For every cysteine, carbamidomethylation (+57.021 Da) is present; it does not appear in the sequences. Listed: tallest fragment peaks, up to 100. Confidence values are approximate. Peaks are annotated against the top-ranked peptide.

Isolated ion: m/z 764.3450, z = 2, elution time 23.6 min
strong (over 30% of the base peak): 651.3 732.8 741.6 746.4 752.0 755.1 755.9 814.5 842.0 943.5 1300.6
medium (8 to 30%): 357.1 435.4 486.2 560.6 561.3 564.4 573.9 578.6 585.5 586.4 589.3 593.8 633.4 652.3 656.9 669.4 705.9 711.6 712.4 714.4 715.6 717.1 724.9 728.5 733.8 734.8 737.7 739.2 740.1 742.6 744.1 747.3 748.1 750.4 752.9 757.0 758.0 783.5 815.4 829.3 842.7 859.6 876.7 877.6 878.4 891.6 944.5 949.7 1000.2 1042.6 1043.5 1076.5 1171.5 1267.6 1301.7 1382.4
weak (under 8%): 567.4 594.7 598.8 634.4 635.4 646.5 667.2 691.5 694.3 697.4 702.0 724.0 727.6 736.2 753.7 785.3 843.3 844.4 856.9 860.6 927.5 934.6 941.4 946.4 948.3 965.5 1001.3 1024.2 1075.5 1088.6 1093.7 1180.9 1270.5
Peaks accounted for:
  435.4 y4
  564.4 y5
  651.3 y6
  814.5 y7
  943.5 y8
  1042.6 y9
  1171.5 y10
  1300.6 y11
  357.1 b3
  486.2 b4
  585.5 b5
  714.4 b6
  877.6 b7
  1093.7 b9
  1267.6 b11
  567.4 b5-H2O
  697.4 b6-NH3
  859.6 b7-H2O
  946.4 b8-H2O
  1075.5 b9-H2O
  1076.5 b9-NH3
  755.1 precursor-H2O 2+
  652.3 y6 iso1
  815.4 y7 iso1
  944.5 y8 iso1
  1301.7 y11 iso1
Match: NIEEVEYSESSNK
Match confidence: 99%
PTMs: none
Molecular formula: C63H98N16O28
Monoisotopic mass: 1526.6736 Da
Share of listed intensity explained: 34%
Backbone bonds with an ion: 9 of 12
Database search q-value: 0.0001
Stretches of unproven order: N1-I2, N12-K13

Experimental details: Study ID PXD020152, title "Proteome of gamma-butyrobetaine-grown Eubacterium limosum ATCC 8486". Derived from Eubacterium limosum. Cells lysed (RIPA, urea/thiourea), TCA precipitated, reduced, alkylated, trypsin digested; online 2D LC (high-pH C18 in 8 fractions, then low-pH C18) on Orbitrap Fusion, data-dependent MS/MS. Sample details: strain: ATCC 8486; genome: CP019962.1; material: cells; treatment: gamma-butyrobetaine as growth substrate; dose: 50 mM; medium: defined anaerobic low salt medium. The digestion used trypsin. Data were collected on Orbitrap Fusion. MS2 resolution: low (0.5 m/z tolerance).